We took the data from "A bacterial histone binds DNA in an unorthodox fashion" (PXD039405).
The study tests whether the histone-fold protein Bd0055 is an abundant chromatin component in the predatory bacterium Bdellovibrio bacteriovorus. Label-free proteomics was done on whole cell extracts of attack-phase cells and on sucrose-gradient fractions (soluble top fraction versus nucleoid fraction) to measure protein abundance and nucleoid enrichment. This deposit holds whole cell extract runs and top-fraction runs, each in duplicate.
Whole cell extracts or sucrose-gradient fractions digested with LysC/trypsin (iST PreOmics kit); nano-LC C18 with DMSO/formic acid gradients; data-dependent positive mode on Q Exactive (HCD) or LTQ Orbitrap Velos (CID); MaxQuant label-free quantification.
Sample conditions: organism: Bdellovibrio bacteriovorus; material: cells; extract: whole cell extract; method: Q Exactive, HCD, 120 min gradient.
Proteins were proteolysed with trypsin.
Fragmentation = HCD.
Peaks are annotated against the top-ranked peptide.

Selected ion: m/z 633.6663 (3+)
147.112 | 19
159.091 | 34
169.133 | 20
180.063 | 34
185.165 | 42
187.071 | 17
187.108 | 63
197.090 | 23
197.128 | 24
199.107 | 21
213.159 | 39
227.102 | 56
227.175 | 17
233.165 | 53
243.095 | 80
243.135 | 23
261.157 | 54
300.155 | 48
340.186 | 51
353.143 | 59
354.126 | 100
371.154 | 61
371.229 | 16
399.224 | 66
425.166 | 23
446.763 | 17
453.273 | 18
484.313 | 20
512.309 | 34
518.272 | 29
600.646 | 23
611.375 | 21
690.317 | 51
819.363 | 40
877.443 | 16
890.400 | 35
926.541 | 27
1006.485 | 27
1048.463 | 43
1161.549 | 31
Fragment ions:
147.112 → y1+
159.091 → immonium W
169.133 → a2+
197.128 → b2+
261.157 → y2+
340.186 → PEL internal
453.273 → PELL internal
518.272 → y4+
600.646 → y16+++
690.317 → y6+
819.363 → y7+
890.400 → y8+
1048.463 → y10+
1161.549 → y11+
Peptide: VPELLK[Carboxymethyl]LGTAEGDAWNK
Probability: 70%
Neutral mass: 1897.977 Da